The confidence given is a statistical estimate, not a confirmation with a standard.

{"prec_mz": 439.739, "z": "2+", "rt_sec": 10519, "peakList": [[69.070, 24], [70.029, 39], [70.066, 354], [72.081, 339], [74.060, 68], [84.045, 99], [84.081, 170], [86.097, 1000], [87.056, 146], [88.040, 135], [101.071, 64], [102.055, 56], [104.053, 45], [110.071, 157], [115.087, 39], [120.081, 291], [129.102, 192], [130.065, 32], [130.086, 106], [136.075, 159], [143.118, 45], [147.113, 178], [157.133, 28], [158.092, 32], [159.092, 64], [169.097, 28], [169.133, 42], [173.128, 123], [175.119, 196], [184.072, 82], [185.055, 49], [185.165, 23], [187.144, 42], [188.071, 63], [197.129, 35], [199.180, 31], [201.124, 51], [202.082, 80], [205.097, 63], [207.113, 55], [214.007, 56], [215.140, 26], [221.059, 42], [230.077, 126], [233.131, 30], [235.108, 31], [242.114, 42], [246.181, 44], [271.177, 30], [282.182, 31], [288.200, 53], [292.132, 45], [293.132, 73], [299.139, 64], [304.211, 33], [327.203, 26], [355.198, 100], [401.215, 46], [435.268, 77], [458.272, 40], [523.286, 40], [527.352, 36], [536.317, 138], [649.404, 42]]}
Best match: TGSPTFIR
Match confidence: strong
Elemental formula: C39H63N11O12; Bonds covered: 4 of 7; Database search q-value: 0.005; Protein match: Histone lysine demethylase PHF8 (PHF8, F7DNG3)
Assigned peaks: {"175.119": "y1", "288.200": "y2", "435.268": "y3", "536.317": "y4", "158.092": "y1-NH3", "271.177": "y2-NH3", "74.060": "a1", "242.114": "internal GSP", "70.066": "imm P", "86.097": "imm L/I", "120.081": "imm F"}

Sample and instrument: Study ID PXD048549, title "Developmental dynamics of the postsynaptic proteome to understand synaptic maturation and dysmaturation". Organisms in this study: Callithrix jacchus and Mus musculus. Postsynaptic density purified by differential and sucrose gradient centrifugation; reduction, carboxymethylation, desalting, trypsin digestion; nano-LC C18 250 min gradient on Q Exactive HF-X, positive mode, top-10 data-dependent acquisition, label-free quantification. Peptides were generated by digestion with trypsin. MS instrument: Q Exactive HF-X | fragmentation: HCD.